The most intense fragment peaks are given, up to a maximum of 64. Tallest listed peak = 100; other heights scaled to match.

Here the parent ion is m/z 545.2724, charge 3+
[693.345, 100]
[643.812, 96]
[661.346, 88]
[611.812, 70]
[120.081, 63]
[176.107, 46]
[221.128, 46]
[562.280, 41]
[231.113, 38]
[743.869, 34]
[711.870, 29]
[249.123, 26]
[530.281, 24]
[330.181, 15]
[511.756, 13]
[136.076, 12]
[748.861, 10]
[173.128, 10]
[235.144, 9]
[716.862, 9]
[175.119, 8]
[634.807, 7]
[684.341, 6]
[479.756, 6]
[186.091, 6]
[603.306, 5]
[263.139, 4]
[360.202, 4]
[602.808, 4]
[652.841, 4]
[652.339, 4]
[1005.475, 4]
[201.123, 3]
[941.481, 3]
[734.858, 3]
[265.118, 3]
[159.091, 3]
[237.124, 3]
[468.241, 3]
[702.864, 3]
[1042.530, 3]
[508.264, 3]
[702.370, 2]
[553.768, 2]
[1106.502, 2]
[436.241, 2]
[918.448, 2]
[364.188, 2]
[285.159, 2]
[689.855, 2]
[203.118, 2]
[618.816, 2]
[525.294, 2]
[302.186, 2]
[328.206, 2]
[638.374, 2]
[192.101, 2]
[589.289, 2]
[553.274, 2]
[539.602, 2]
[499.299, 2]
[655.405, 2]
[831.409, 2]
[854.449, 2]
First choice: FTVYTSSELQM(ox)RR - almost certain, 99%
PTMs: oxidation on M11
Elemental formula: C70H112N20O23S
Precursor mass error: +1.5 ppm
Intensity explained: 86%
Bond coverage: 8 of 12
Taxon: Homo sapiens
Neutral mass: 1632.795 Da
Matched peaks:
175.119,y1 +R
360.202,y5^2
468.241,y7^2 +SE
511.756,y8^2 +S
562.280,y9^2 +T
643.812,y10^2 +Y
693.345,y11^2 +V
743.869,y12^2 +T
249.123,b2 +FT
589.289,y4-NH3
702.370,y5-NH3
328.206,y5-CH4SO^2
831.409,y6-NH3
918.448,y7-NH3
436.241,y7-CH4SO^2
1005.475,y8-NH3
479.756,y8-CH4SO^2
530.281,y9-CH4SO^2
553.274,y9-H2O^2
553.768,y9-NH3^2
611.812,y10-CH4SO^2
634.807,y10-H2O^2
661.346,y11-CH4SO^2
684.341,y11-H2O^2
711.870,y12-CH4SO^2
734.858,y12-H2O^2
231.113,b2-H2O
330.181,b3-H2O
221.128,a2
173.128,int. TV-CO
201.123,int. TV
235.144,int. VY-CO
237.124,int. YT-CO
263.139,int. VY
265.118,int. YT
364.188,int. TVY
120.081,Imm-F
136.076,Imm-Y

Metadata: Sampled organism(s): Homo sapiens. Digested with trypsin. The fragmentation method was HCD.